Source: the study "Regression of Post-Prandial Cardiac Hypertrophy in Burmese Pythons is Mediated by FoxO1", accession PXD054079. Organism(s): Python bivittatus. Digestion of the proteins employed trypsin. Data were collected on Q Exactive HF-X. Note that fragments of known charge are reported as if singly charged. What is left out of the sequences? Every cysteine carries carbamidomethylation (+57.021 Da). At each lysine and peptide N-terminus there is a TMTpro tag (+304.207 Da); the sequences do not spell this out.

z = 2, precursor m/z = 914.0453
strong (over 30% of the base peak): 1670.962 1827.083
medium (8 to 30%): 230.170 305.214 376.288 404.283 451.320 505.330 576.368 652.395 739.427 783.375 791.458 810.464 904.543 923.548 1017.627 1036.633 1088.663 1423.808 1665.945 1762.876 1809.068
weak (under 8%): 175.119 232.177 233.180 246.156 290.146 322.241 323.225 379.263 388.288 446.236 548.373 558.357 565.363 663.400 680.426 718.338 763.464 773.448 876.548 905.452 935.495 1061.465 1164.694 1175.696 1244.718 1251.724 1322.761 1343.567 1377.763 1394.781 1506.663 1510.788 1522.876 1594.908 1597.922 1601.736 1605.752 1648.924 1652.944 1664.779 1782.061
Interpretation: VTASQLLASSNK, confident, 99%
PTMs: only the fixed ones
Monoisotopic mass: 1826.0759 Da
Matched intensity: 64%
Order taken from the database: none
Annotated peaks:
mz,ion
451.320,y1
565.363,y2
652.395,y3
739.427,y4
810.464,y5
923.548,y6
1036.633,y7
1164.694,y8
1251.724,y9
1322.761,y10
1423.808,y11
404.283,b1
505.330,b2
576.368,b3
663.400,b4
791.458,b5
904.543,b6
1017.627,b7
1088.663,b8
1175.696,b9
558.357,b3-H2O
773.448,b5-H2O
1244.718,b10-H2O
376.288,a1
548.373,a3
763.464,a5
876.548,a6
1827.083,precursor
305.214,tag ion